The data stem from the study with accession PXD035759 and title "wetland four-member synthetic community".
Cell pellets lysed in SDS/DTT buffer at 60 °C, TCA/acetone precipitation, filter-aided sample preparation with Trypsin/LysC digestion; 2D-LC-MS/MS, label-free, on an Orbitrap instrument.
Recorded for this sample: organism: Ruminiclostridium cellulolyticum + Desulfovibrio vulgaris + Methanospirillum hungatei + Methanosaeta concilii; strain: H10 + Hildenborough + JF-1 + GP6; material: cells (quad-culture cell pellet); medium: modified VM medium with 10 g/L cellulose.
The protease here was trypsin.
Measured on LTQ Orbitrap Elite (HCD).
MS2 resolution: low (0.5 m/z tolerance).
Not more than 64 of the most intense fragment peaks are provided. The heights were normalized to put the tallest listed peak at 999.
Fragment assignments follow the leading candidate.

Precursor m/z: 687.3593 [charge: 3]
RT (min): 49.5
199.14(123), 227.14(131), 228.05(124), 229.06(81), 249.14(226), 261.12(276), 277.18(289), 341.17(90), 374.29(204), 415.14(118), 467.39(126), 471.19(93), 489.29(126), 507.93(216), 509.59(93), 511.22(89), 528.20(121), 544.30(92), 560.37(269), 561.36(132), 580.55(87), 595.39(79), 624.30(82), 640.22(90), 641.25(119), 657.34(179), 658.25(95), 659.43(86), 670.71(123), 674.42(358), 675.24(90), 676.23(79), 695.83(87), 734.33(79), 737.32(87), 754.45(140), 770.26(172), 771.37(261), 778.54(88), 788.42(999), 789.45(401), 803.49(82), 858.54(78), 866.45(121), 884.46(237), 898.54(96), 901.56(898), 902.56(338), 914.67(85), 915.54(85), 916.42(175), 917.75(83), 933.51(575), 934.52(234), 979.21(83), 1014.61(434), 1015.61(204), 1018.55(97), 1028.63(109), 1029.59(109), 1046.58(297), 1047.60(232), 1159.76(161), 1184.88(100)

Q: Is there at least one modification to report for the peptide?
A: No.

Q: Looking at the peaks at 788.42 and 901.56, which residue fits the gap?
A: gap=113.14; residue=leucine or isoleucine (L/I); residue mass=113.08

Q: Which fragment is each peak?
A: y2 +NK at 261.12, y3 +I at 374.29, y4 +D at 489.29, y5 +A at 560.37, y6 +N at 674.42, y7 +N at 788.42, y8 +L at 901.56, y9 +I at 1014.61, y9^2 at 507.93, b2 +YL at 277.18, b9 at 933.51, b9^2 at 467.39, b10 +I at 1046.58, b11 +I at 1159.76, b11^2 at 580.55, y8-NH3 at 884.46, b5-NH3 at 544.30, b8-H2O at 858.54, a2 at 249.14, y6-NH3 or y12^2 at 657.34, y6 isotope at 675.24, y7 isotope at 789.45, y8 isotope at 902.56, b9 isotope at 934.52, y9 isotope at 1015.61, b10 isotope at 1047.60

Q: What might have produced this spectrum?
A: YLLNGDAEGIILNNADINK (confidence 0.99)

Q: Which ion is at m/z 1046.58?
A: The signal at m/z 1046.58 is annotated b10: the first 10 residues (YLLNGDAEGI), charge 1+.

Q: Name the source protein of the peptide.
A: Glucanase (Ccel_1249, B8I0N0, Ruminiclostridium cellulolyticum), residues 649 to 667.

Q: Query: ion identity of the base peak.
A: The ion at m/z 788.42 is y7, corresponding to the last 7 residues (NNADINK), charge 1+.